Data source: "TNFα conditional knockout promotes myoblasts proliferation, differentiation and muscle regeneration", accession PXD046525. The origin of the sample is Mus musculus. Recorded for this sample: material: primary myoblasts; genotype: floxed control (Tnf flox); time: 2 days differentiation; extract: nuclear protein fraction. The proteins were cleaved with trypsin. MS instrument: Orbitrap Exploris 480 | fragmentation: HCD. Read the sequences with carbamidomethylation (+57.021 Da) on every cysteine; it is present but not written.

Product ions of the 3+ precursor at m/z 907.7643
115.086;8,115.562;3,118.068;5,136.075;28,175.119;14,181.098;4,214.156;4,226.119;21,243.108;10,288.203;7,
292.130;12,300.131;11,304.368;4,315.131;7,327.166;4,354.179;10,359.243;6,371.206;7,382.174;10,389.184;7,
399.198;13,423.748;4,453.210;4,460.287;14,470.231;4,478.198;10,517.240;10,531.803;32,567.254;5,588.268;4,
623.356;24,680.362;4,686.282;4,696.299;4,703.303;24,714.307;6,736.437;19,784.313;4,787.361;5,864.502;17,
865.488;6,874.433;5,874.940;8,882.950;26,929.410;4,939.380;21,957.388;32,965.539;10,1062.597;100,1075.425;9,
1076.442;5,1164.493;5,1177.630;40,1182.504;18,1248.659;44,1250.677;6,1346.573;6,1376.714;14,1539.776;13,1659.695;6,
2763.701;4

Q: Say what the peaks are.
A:
175.119,y1
288.203,y2
359.243,y3
460.287,y4
623.356,y5
736.437,y6
864.502,y7
965.539,y8
1062.597,y9
531.803,y9^2
1177.630,y10
1248.659,y11
1376.714,y12
1539.776,y13
882.950,y15^2
243.108,b3
300.131,b4
399.198,b5
470.231,b6
714.307,b8
957.388,b11
1182.504,b13
1659.695,b17
423.748,y7-H2O^2
680.362,y12-NH3^2
874.433,y15-NH3^2
382.174,b5-NH3
453.210,b6-NH3
567.254,b7-H2O
696.299,b8-H2O
939.380,b11-H2O
1164.493,b13-H2O
371.206,a5
226.119,internal PQ
292.130,internal QY
315.131,internal QAD
327.166,internal PTQ
389.184,internal PQY
478.198,internal YQAD
517.240,internal PQYQ
703.303,internal PQYQAD
136.075,immonium Y
874.940,y15-NH3^2 iso1

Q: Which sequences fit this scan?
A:
1. GGQGVADEGGEPQYQADPTQLYTAIR (confidence 99%)

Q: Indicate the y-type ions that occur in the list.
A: y1, y2, y3, y4, y5, y6, y7, y8, y9, y10, y11, y12, y13 and y15.

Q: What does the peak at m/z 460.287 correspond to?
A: The identity of the m/z 460.287 peak is y4: the last 4 residues (TAIR), charge 1+.

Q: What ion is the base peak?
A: The annotation at m/z 1062.597 is y9, which stands for the last 9 residues (PTQLYTAIR), charge 1+.

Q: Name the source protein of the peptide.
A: Dystonin (Dst, Q91ZU6), residues 2583 to 2608.